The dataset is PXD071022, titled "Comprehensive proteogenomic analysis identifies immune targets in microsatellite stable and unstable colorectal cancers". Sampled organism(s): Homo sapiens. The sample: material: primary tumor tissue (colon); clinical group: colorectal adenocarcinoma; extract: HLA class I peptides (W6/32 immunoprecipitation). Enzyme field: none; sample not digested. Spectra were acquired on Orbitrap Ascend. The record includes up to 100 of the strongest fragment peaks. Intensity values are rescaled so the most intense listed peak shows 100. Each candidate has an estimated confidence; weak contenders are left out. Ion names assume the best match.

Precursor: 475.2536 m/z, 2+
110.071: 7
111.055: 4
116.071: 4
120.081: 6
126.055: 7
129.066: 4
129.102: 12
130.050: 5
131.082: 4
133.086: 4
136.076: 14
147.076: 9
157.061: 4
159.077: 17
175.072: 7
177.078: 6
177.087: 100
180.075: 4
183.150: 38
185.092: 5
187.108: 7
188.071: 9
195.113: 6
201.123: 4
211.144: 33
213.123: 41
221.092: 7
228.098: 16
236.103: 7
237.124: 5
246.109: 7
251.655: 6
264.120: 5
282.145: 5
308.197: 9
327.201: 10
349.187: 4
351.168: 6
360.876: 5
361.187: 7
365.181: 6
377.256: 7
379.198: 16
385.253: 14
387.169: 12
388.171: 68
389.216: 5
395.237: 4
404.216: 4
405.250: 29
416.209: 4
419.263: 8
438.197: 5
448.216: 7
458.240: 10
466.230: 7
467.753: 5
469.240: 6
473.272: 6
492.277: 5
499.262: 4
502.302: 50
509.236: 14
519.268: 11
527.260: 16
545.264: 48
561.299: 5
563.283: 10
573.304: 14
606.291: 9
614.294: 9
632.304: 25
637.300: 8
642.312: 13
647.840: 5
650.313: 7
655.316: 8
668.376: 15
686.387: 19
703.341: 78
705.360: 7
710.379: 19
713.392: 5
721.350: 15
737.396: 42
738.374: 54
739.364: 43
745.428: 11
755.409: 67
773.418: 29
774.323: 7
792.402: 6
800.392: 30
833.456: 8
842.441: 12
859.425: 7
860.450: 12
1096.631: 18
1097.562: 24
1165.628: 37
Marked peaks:
159.077,y2-H2O
177.087,y2
183.150,a2
211.144,b2
246.109,y3-H2O
264.120,y3
282.145,int PPS
308.197,b3
377.256,a4
379.198,int PPPS
389.216,int PPPP
405.250,b4
466.230,int PPPSS
502.302,b5
563.283,int PPPPSS
573.304,int PPPPPS
642.312,y7
668.376,b7-H2O
686.387,b7
721.350,y8-H2O
739.364,y8
745.428,a8
755.409,b8-H2O
773.418,b8
842.441,b9-H2O
860.450,b9
Rank 1: LPPPPPSSSA
Estimated probability: 95%
Molecular formula: C43H68N10O14; Precursor mass error: +1.1 ppm; Share of listed intensity explained: 39%; Bond coverage: 7 of 9; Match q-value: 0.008; Source protein: Protein PRRC2A (PRRC2A, P48634); Protein's organism: Homo sapiens; Order taken from the database: L1-P2, P6-S7